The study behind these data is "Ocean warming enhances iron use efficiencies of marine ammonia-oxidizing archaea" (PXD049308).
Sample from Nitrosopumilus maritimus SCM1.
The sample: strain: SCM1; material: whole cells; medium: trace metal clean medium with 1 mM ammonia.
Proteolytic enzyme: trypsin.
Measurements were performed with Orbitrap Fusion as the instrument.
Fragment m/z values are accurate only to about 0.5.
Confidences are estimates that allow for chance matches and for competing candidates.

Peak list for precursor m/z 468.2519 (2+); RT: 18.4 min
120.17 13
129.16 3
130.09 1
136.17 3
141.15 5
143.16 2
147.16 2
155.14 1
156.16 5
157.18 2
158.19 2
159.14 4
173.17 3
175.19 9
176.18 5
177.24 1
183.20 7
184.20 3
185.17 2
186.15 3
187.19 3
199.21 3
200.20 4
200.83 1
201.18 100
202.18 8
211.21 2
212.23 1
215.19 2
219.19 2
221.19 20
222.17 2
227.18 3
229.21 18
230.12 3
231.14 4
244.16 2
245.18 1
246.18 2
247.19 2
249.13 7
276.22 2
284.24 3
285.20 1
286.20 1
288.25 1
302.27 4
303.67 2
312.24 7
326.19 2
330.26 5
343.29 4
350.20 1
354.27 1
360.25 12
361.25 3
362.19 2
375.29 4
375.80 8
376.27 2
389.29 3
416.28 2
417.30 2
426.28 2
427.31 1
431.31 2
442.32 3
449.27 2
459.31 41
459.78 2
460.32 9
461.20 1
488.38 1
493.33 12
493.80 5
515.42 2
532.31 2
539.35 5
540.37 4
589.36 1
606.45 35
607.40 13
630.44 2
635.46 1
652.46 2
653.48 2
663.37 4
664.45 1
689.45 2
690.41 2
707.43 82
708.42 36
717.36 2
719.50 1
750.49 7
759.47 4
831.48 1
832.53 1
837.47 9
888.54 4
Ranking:
1. DITFVNAR (prob. 0.99)
Theoretical neutral mass: 934.4872 Da | Bonds covered: 5 of 7 | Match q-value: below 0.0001 | From protein: Uncharacterized protein (Nmar_0110, A9A149) | Residues: 62-69 | Precursor neutral mass: 934.489 Da | Residues the ladder does not order: D1-I2, F4-V5
Interpreted peaks: y_1 175.19, y_2 246.18, y_3 360.25, y_5 606.45, y_6 707.43, b_2 229.21, b_3 330.26, y_3-NH3 343.29, y_4-NH3 442.32, b_2-H2O 211.21, b_3-H2O 312.24, a_2 201.18, a_3 302.27, imm F 120.17, y_3 iso1 361.25, y_5 iso1 607.40, y_6 iso1 708.42